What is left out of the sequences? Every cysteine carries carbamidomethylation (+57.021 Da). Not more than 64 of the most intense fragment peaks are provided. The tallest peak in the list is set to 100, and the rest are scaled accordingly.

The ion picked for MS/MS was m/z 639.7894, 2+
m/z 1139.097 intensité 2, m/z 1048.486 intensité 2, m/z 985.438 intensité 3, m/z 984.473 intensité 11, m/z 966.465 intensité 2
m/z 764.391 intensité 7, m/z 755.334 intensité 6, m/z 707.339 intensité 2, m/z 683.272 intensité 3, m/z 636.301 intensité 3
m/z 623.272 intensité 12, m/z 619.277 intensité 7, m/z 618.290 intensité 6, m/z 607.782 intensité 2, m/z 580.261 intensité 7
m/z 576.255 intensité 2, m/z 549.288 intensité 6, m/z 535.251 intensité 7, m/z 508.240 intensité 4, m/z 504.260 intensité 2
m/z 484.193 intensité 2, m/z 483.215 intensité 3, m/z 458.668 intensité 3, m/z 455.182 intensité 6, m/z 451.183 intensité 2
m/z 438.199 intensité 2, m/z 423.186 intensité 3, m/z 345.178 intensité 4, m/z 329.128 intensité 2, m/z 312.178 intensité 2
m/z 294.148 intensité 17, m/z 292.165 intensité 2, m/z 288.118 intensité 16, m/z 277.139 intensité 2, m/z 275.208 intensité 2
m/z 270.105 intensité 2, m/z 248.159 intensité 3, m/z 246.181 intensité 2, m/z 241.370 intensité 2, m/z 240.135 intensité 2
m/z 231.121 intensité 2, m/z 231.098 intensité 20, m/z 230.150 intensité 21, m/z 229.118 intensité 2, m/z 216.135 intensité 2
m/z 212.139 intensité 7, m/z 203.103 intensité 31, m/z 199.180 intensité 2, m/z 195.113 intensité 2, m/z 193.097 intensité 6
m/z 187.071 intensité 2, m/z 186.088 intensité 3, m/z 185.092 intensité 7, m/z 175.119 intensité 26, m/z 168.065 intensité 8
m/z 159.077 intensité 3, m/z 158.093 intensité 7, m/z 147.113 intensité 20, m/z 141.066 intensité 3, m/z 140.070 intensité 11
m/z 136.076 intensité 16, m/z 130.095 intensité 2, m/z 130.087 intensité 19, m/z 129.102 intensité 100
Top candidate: TEGYKQYDM(ox)K
Match probability: 0.99
Modified residues: oxidation on M9
Calculated monoisotopic mass: 1277.5598 Da
Precursor error: +3.5 ppm
Matched intensity: 62%
Bonds covered: 6 of 9
Observed mass: 1277.564 Da
Order not fixed by the main ion series: T1-E2, K5-Q6, Y7-D8
Interpreted peaks: 129.10 y1-H2O | 130.09 y1-NH3 | 136.08 imm. Y | 147.11 y1 | 203.10 a2 | 230.15 y2-CH4SO | 231.10 b2 | 270.11 b3-H2O | 288.12 b3 | 294.15 y2 | 345.18 y3-CH4SO | 423.19 a4 | 451.18 b4 | 508.24 y4-CH4SO | 535.25 int(KQYD) | 580.26 y9-H2O²⁺ | 636.30 y5-CH4SO | 683.27 y5-NH3 | 707.34 b6 | 764.39 y6-CH4SO | 985.44 b8 | 1048.49 y8

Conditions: Sample source (organism): Treponema denticola ATCC 35405. Conditions of this sample: strain: ATCC 35405. Proteins were digested with trypsin. Instrument = Q Exactive.